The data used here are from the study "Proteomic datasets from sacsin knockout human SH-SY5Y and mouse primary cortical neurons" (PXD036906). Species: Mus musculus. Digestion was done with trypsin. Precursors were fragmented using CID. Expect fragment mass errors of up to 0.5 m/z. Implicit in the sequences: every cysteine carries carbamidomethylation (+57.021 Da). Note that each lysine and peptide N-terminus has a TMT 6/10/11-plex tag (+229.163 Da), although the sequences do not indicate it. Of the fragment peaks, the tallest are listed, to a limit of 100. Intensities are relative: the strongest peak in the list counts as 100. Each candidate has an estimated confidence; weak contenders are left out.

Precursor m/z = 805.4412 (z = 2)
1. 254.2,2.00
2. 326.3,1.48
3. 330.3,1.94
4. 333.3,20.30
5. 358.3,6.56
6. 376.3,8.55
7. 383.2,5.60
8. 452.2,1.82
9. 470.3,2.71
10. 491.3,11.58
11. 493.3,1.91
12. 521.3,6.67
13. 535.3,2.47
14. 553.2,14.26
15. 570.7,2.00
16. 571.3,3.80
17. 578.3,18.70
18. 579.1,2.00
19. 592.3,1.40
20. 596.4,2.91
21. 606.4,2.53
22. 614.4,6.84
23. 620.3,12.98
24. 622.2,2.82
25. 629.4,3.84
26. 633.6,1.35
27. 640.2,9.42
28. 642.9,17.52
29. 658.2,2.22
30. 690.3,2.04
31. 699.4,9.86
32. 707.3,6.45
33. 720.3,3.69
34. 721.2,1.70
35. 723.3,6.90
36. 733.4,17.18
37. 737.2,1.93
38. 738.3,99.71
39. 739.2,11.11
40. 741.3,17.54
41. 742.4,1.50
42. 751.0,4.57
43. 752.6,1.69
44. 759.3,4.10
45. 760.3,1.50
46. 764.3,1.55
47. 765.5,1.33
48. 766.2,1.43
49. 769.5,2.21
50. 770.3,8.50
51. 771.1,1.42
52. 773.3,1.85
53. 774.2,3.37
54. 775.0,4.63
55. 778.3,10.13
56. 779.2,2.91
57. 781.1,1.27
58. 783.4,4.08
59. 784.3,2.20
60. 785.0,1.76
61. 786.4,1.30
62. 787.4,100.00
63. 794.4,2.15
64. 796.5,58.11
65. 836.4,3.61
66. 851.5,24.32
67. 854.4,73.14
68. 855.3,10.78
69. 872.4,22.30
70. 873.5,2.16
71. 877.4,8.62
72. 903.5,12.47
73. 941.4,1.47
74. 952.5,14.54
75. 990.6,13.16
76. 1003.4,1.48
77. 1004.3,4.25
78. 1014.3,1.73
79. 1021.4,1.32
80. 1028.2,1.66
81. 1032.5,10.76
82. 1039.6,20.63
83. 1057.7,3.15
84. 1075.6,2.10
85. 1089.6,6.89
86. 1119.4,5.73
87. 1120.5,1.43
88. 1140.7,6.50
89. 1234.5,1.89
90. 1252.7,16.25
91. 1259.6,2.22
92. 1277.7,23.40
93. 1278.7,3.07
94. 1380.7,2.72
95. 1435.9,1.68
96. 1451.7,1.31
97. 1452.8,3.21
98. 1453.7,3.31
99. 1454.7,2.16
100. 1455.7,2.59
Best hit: QYVLAVTASDGTR (secure, 99%)
Modifications: only the fixed ones | Theoretical neutral mass: 1608.8674 Da | Precursor mass error: +0.3 ppm | Explained intensity: 36% | Cleavages seen: 8 of 12 | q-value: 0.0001 | Order not fixed by the main ion series: A5-V6, S9-D10, G11-R13
Fragment annotation: b5-17 = 787.4, prec-18^2+ = 796.5, b10 = 1277.7, y3 = 333.3, b4 = 733.4, y12 = 1252.7, y10 = 990.6, b3 = 620.3, b6 = 903.5, y9 = 877.4, y11 = 1089.6, b2 = 521.3, b1 = 358.3, y7 = 707.3, b8-18 = 1057.7, b10 isotope = 1278.7, y6 = 606.4, y5 = 535.3, b10-18 = 1259.6, b8 = 1075.6, y7-17 = 690.3